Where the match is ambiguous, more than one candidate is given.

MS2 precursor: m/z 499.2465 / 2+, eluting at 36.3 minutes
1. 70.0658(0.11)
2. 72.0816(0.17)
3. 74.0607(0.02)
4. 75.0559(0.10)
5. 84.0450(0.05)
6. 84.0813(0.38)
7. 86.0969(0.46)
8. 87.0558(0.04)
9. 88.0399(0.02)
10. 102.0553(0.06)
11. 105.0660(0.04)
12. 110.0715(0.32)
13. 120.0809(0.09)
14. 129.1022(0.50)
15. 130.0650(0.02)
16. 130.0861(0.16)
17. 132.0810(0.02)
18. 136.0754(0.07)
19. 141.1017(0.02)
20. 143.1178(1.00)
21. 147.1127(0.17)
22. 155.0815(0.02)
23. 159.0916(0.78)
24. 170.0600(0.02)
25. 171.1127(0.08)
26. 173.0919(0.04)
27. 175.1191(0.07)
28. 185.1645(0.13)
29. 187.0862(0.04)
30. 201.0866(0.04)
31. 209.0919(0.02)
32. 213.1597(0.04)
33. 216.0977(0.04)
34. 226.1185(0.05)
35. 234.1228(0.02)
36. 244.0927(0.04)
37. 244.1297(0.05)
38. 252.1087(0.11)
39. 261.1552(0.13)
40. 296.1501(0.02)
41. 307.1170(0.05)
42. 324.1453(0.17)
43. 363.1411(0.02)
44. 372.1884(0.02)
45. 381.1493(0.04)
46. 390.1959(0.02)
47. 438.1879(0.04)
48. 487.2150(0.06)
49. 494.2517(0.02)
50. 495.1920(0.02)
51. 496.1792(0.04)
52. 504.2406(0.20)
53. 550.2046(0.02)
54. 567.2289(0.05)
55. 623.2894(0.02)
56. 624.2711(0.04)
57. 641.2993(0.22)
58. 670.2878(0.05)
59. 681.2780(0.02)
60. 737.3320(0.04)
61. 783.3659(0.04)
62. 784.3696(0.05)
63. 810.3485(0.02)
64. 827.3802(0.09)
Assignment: GIWHNENK
Estimated probability: 99%
Formula: C44H64N14O13; Theoretical neutral mass: 996.4777 Da; Precursor error: +0.7 ppm; Bond coverage: 6 of 7; Neutral mass: 996.478 Da
Assigned peaks:
Imm-E-H2O	84.0450
Imm-K-NH3	84.0813
Imm-L/I	86.0969
Imm-N	87.0558
Imm-E	102.0553
Imm-H	110.0715
y1-H2O	129.1022
y1-NH3	130.0861
a2	143.1178
y1	147.1127
Imm-W	159.0916
b2	171.1127
internal NE-CO	216.0977
internal NE	244.0927
y2-NH3	244.1297
internal HN	252.1087
y2	261.1552
internal WH-CO	296.1501
internal WH	324.1453
internal HNE-H2O	363.1411
y3-H2O	372.1884
internal HNE	381.1493
y3	390.1959
internal WHN	438.1879
y4-NH3	487.2150
b4	494.2517
internal HNEN	495.1920
y4	504.2406
internal WHNE	567.2289
y5-H2O	623.2894
y5-NH3	624.2711
y5	641.2993
b6	737.3320
y6-NH3	810.3485
y6	827.3802

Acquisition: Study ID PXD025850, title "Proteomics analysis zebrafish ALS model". Organism: Danio rerio. Proteomics of 6 day old zebrafish larvae comparing a stable C9orf72 knockdown line (C9-miR, synthetic miRNA) with wild-type siblings. The study asks how reduced C9orf72 function alters the larval proteome in an ALS/FTD model. Larvae lysed, TCA/acetone precipitation, urea, DTT reduction, iodoacetamide alkylation, trypsin digestion, C18 ZipTip cleanup; Easy-nLC II nanoLC on C18 column coupled to Q Exactive, data-dependent top17, 140 min gradient. Sample conditions: material: whole larvae; time: 6 days post fertilization. Proteins were cut into peptides with trypsin. The spectra were recorded on Q Exactive.